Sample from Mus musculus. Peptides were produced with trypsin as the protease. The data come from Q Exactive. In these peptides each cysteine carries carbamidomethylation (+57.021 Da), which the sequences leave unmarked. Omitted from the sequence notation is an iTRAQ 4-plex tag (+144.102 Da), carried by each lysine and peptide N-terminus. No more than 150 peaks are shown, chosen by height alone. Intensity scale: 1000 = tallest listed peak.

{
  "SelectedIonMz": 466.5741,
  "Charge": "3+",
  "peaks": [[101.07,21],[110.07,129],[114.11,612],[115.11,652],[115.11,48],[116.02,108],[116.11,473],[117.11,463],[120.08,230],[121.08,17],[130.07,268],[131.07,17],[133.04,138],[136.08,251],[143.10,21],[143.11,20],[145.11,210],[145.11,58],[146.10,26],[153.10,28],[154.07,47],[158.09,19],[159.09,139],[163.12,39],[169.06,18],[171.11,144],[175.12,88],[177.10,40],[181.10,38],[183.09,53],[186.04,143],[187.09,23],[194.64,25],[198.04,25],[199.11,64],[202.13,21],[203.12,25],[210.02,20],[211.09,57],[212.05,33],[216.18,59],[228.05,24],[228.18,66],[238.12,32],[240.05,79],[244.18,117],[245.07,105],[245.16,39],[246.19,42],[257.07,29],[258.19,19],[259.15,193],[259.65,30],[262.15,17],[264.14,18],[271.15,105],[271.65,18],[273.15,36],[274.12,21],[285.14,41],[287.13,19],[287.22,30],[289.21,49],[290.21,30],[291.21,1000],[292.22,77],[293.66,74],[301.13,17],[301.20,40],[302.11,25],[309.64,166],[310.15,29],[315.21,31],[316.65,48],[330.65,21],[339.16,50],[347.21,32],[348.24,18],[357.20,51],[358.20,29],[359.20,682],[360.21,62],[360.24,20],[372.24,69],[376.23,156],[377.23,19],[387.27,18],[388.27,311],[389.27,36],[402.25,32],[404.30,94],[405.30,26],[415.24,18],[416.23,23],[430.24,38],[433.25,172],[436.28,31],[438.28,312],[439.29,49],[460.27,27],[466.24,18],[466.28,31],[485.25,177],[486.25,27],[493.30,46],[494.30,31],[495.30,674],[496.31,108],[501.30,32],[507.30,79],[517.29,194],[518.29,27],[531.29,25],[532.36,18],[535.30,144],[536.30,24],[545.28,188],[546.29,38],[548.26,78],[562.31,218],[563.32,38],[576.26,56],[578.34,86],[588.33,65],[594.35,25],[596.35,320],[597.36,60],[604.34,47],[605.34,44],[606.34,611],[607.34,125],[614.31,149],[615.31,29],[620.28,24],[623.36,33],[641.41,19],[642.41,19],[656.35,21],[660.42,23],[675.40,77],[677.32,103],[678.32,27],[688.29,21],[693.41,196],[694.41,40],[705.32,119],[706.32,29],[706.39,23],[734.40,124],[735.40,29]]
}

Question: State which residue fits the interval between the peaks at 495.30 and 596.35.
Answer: The step is 101.05; threonine (T) has residue mass 101.05 and matches it.

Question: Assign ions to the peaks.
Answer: y1 +K (291.21); y2 +F (438.28); y3 +G (495.30); y4 +T (596.35); y5 +P (693.41); y5^2+ (347.21); b1 +V (244.18); b2 +D (359.20); b3 +W (545.28); b4 +C (705.32); y4-H2O (578.34); y5-H2O (675.40); a1 (216.18); a3 (517.29); a4 (677.32); int(PT-CO) (171.11); int(PT-H2O) (181.10); int(PT) (199.11); int(DW-CO) (274.12); int(DW) (302.11); imm(F) (120.08); imm(C(cam)) (133.04); imm(W) (159.09); tag ion (145.11); tag reporter (114.11); tag reporter (115.11); tag reporter (115.11); tag reporter (116.11); tag reporter (117.11); imm(F) M+1 (121.08); y1 M+1 (292.22); b2 M+1 (360.21); y2 M+1 (439.29); y3 M+1 (496.31); a3 M+1 (518.29); b3 M+1 (546.29); y4 M+1 (597.36); a4 M+1 (678.32); y5 M+1 (694.41); b4 M+1 (706.32)

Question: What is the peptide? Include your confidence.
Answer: VDWCPTGFK
Est. probability: 0.99

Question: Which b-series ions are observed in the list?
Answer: b1, b2, b3 and b4.

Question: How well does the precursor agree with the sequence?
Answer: Since the calculated m/z is 466.5757, the error works out to -3.4 ppm.